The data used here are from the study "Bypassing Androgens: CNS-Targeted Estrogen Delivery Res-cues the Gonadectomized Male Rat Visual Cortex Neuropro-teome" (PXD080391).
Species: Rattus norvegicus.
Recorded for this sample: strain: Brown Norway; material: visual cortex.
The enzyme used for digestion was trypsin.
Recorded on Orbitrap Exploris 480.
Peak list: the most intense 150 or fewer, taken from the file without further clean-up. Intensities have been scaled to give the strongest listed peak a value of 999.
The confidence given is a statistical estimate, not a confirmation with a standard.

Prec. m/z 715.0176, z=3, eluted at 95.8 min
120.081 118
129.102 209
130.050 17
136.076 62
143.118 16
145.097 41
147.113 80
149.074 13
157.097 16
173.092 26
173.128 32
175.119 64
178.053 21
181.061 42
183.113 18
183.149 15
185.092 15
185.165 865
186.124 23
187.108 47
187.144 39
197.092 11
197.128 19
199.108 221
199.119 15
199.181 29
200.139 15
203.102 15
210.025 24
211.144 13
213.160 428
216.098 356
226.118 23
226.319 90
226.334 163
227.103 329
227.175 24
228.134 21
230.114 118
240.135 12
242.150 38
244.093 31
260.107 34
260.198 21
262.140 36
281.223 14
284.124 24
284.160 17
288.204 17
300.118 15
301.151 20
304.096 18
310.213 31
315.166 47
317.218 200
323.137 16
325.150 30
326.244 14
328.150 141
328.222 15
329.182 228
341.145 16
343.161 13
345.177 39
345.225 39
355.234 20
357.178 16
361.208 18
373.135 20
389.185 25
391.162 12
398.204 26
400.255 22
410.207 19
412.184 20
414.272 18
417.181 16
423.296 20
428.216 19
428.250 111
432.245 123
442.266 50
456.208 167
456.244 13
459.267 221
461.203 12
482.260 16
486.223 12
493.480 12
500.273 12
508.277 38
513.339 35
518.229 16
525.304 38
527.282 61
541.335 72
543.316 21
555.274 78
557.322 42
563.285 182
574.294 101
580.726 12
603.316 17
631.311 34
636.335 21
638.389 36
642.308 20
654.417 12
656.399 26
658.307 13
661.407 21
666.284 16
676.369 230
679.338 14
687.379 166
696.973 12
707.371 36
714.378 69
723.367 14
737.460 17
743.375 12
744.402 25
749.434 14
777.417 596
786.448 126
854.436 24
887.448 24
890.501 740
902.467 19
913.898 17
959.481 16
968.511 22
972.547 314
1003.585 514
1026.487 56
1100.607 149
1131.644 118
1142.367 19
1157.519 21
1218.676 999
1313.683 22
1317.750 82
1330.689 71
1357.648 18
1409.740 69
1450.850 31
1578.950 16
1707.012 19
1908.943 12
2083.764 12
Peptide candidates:
1) ATEDQLKTVMGDFAQFVDK (90%)
Modifications: none | Intensity explained: 7% | Bonds covered: 13 of 18 | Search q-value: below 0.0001 | Order not shown by the fragments: A1-T2, E3-L6, G11-D12
Matched peaks:
- y1, 147.113
- y2, 262.140
- y3, 361.208
- y4, 508.277
- y5, 636.335
- y6, 707.371
- y7, 854.436
- y9, 1026.487
- y10, 1157.519
- y12, 1357.648
- y13++, 743.375
- b2, 173.092
- b6, 658.307
- b8, 887.448
- y1-H2O, 129.102
- b3-H2O, 284.124
- b9-H2O, 968.511
- a2, 145.097
- Imm-F, 120.081